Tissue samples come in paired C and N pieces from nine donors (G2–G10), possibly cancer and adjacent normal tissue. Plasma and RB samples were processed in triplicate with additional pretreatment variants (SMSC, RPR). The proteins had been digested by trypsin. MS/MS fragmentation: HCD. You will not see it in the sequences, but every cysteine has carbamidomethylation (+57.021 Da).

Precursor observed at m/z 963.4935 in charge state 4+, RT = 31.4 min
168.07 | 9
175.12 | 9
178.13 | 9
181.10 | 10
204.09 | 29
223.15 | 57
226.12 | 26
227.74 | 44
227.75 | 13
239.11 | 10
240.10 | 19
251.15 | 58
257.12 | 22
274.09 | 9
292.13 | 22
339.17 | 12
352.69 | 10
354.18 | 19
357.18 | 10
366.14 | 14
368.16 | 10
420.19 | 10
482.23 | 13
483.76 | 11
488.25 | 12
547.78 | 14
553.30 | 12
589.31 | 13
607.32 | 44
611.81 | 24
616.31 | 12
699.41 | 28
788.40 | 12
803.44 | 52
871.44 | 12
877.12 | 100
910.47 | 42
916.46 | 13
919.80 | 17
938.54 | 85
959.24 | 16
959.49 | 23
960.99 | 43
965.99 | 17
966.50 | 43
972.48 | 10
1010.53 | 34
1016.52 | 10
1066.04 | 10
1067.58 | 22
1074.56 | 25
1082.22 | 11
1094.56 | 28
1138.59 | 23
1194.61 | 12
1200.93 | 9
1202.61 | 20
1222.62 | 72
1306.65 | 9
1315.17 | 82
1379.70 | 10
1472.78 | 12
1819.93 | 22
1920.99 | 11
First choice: unknown
Measured neutral mass: 3849.945 Da